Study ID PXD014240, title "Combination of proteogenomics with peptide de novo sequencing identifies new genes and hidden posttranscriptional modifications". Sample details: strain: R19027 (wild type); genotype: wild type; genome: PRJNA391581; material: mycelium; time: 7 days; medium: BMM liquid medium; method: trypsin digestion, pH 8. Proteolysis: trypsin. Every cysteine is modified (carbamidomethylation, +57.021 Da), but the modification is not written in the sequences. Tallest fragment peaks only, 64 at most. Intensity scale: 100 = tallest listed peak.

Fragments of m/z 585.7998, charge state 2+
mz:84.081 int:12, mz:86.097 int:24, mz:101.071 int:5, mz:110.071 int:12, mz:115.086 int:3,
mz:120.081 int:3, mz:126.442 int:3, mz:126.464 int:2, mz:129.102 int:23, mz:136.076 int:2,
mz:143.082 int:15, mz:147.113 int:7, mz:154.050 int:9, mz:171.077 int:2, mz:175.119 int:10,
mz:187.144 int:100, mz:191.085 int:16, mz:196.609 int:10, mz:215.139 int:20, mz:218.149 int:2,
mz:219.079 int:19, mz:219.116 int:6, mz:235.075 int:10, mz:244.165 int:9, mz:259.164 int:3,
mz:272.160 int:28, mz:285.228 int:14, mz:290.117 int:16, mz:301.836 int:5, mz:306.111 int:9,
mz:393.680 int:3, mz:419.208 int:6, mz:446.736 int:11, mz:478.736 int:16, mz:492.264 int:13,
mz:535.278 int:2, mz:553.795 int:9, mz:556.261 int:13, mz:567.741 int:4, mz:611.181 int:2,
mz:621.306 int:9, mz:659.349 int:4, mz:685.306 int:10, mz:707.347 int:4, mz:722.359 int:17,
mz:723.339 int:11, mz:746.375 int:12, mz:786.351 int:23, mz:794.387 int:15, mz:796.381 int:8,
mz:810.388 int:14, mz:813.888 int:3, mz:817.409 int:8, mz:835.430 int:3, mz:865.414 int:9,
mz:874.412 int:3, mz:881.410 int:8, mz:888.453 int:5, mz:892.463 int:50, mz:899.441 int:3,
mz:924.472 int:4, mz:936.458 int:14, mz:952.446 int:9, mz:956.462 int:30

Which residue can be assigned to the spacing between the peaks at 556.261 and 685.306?
Gap of 129.045 observed, consistent with residue mass 129.043 for glutamate (E).

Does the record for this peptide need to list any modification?
Affirmative: oxidation on M8.

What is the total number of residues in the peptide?
Residue count: 10.

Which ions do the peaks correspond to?
y1 (175.119); y3 (419.208); y4 (556.261); y5 (685.306); y6 (786.351); y6 2+ (393.680); y8 (956.462); y8 2+ (478.736); y9 2+ (535.278); b2 (215.139); b3 (272.160); b8 (899.441); y4-CH4SO (492.264); y5-CH4SO (621.306); y6-CH4SO (722.359); y8-CH4SO (892.463); y8-CH4SO 2+ (446.736); b8-CH4SO (835.430); b8-H2O (881.410); a2 (187.144); a3 (244.165); imm(L/I) (86.097); imm(H) (110.071)

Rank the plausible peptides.
TIGLTEHM[+15.9949]PR
Reliability: almost certain
Not ruled out: -

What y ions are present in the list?
y1, y3, y4, y5, y6, y8 and y9.